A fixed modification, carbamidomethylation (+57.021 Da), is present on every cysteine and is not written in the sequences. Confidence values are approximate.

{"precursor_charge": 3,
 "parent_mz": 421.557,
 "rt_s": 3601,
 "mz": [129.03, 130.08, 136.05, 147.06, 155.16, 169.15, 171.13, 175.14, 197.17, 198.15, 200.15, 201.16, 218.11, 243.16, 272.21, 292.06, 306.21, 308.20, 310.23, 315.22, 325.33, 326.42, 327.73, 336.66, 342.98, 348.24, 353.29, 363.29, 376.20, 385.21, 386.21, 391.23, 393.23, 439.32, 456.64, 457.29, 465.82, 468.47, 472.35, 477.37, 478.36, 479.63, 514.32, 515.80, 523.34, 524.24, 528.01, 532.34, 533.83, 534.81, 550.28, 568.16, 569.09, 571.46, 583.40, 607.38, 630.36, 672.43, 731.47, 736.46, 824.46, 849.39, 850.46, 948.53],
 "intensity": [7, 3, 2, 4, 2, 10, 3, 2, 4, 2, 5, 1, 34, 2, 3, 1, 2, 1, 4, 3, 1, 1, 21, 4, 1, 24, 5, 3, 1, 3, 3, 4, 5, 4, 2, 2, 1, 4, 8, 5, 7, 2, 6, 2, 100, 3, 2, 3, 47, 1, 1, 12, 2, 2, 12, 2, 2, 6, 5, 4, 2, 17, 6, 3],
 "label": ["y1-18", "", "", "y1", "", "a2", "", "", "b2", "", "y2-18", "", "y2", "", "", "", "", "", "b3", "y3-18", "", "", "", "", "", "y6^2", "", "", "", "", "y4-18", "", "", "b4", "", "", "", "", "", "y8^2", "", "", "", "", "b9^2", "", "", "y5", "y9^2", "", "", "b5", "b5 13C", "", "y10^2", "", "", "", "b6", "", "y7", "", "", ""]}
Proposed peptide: PVLEEYKADAK (confidence 0.99)
Chemical formula: C57H91N13O19; Explained intensity: 65%; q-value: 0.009; Measured neutral mass: 1261.649 Da; Order not shown by the fragments: K7-D9

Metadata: Organisms in this study: Mus musculus and Rattus norvegicus. Experimental condition: method: Orbitrap Elite, nanoLC-MS/MS, CID top-10, positive; genotype: wild type; treatment: affinity purification with anti-His-tag antibody. The peptides come from proteins digested with trypsin. Tandem mass spectra were obtained by CID. Expect fragment mass errors of up to 0.5 m/z.